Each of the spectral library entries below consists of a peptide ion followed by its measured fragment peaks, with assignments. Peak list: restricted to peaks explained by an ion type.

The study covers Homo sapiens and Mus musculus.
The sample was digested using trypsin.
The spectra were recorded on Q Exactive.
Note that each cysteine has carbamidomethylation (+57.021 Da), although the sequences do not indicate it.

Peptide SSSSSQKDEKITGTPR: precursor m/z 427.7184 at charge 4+
1. 147.076 ... 690 [a2]
2. 157.061 ... 90 [b2-H2O]
3. 175.071 ... 358 [b2]
4. 175.119 ... 130 [y1]
5. 244.092 ... 101 [b3-H2O]
6. 272.171 ... 106 [y2]
7. 356.194 ... 57 [y3-NH3]
8. 373.218 ... 89 [y3]
9. 412.228 ... 67 [y4-H2O]
10. 430.241 ... 381 [y4]
11. 442.252 ... 120 [y8-H2O++]
12. 451.257 ... 143 [y8++]
13. 482.921 ... 111 [y13+++]
14. 501.267 ... 66 [internal-KDEK]
15. 511.936 ... 226 [y14+++]
16. 531.288 ... 999 [y5]
17. 540.949 ... 122 [y15+++]
18. 572.817 ... 151 [y10++]
19. 644.374 ... 377 [y6]
20. 671.364 ... 69 [y12-H2O++]
21. 680.365 ... 124 [y12++]
22. 723.880 ... 159 [y13++]
23. 724.383 ... 192 [y13++ isotope]
How sure: 0.99

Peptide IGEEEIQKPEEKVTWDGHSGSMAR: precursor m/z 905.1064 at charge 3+
1. 187.071 ... 231 [internal-GE]
2. 259.093 ... 262 [internal-EE]
3. 300.156 ... 163 [b3]
4. 373.172 ... 233 [y7++]
5. 445.158 ... 354 [internal-GEEE]
6. 521.250 ... 288 [y5]
7. 530.248 ... 172 [a5]
8. 558.238 ... 586 [b5]
9. 602.764 ... 371 [y11++]
10. 608.285 ... 351 [y6]
11. 671.332 ... 241 [b6]
12. 745.344 ... 193 [y7]
13. 755.391 ... 324 [b13++]
14. 780.873 ... 182 [y14++]
15. 781.370 ... 201 [b7-H2O]
16. 799.383 ... 439 [b7]
17. 802.360 ... 913 [y8]
18. 867.407 ... 357 [y23+++]
19. 867.734 ... 761 [y23+++ isotope]
20. 884.905 ... 221 [y16-H2O++]
21. 893.916 ... 999 [y16++]
22. 899.095 ... 496 [p-H2O+++]
23. 899.426 ... 913 [p-NH3+++]
24. 917.386 ... 698 [y9]
25. 927.470 ... 316 [b8]
26. 957.962 ... 664 [y17++]
27. 1013.492 ... 507 [y18-NH3++]
28. 1021.998 ... 217 [y18++]
29. 1078.538 ... 423 [y19++]
30. 1103.467 ... 399 [y10]
31. 1204.509 ... 720 [y11]
32. 1303.594 ... 269 [y12]
33. 1786.791 ... 183 [y16]
How sure: 0.90

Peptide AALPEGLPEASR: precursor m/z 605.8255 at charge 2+
1. 84.045 ... 45 [E-H2O immonium]
2. 86.096 ... 954 [L/I immonium]
3. 102.055 ... 34 [E immonium]
4. 115.086 ... 73 [a2]
5. 143.081 ... 179 [b2]
6. 175.118 ... 106 [y1]
7. 183.148 ... 36 [internal-LP-CO]
8. 199.107 ... 178 [internal-PE-CO]
9. 211.143 ... 124 [internal-LP]
10. 227.101 ... 273 [internal-PE]
11. 256.164 ... 100 [b3]
12. 284.122 ... 201 [internal-PEG]
13. 333.186 ... 59 [y3]
14. 397.206 ... 211 [internal-LPEG]
15. 469.240 ... 44 [y9-H2O++]
16. 478.243 ... 999 [y9++]
17. 534.787 ... 95 [y10++]
18. 542.256 ... 27 [y5-NH3]
19. 559.281 ... 765 [y5]
20. 672.361 ... 50 [y6]
21. 729.385 ... 485 [y7]
22. 858.426 ... 235 [y8]
23. 955.479 ... 887 [y9]
How sure: 0.99

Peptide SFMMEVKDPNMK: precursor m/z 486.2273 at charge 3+
1. 102.054 ... 25 [E immonium]
2. 104.053 ... 162 [M immonium]
3. 120.081 ... 286 [F immonium]
4. 129.102 ... 191 [y1-H2O]
5. 130.086 ... 47 [y1-NH3]
6. 147.112 ... 91 [y1]
7. 207.112 ... 999 [a2]
8. 212.102 ... 41 [internal-PN]
9. 228.170 ... 23 [internal-VK]
10. 233.094 ... 35 [internal-ME-CO]
11. 235.092 ... 90 [internal-MM-CO]
12. 235.109 ... 77 [b2]
13. 251.120 ... 56 [internal-FM-CO]
14. 261.090 ... 65 [internal-ME]
15. 263.087 ... 111 [internal-MM]
16. 278.152 ... 45 [y2]
17. 279.115 ... 32 [internal-FM]
18. 343.144 ... 26 [internal-PNM]
19. 343.199 ... 25 [internal-VKD]
20. 366.690 ... 22 [y6++]
21. 392.133 ... 104 [internal-MME]
22. 416.222 ... 32 [y7++]
23. 471.737 ... 56 [y8-H2O++]
24. 489.248 ... 415 [y4]
25. 546.263 ... 127 [y9++]
26. 586.273 ... 22 [y5-H2O]
27. 603.279 ... 65 [y10-NH3++]
28. 604.274 ... 80 [y5]
29. 611.782 ... 142 [y10++]
30. 732.366 ... 98 [y6]
31. 831.442 ... 94 [y7]
32. 960.476 ... 116 [y8]
33. 1091.522 ... 47 [y9]
How sure: 0.99

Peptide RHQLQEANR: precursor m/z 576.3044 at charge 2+
1. 110.071 ... 46 [H immonium]
2. 112.087 ... 126 [R-NH3 immonium]
3. 129.113 ... 16 [a1]
4. 157.108 ... 222 [y1-H2O]
5. 158.092 ... 39 [y1-NH3]
6. 175.118 ... 238 [y1]
7. 266.124 ... 17 [internal-HQ]
8. 272.135 ... 77 [y2-NH3]
9. 277.140 ... 59 [b2-NH3]
10. 289.163 ... 15 [y2]
11. 294.166 ... 44 [b2]
12. 332.188 ... 40 [b5++]
13. 343.173 ... 29 [y3-NH3]
14. 360.198 ... 182 [y3]
15. 396.708 ... 55 [b6++]
16. 422.224 ... 47 [b3]
17. 432.226 ... 49 [b7++]
18. 480.732 ... 42 [b8-NH3++]
19. 489.740 ... 28 [y8-NH3++]
20. 498.253 ... 132 [y8++]
21. 507.314 ... 16 [a4]
22. 535.309 ... 55 [b4]
23. 567.296 ... 122 [p-H2O++]
24. 567.790 ... 999 [p-NH3++]
25. 617.301 ... 23 [y5]
26. 663.362 ... 25 [b5]
27. 730.381 ... 59 [y6]
28. 764.414 ... 36 [a6]
29. 775.388 ... 24 [b6-NH3]
30. 792.407 ... 145 [b6]
31. 841.409 ... 19 [y7-NH3]
32. 846.424 ... 21 [b7-NH3]
33. 858.441 ... 100 [y7]
34. 863.441 ... 58 [b7]
35. 949.497 ... 23 [a8]
36. 977.487 ... 143 [b8]
37. 995.498 ... 253 [y8]
How sure: 0.99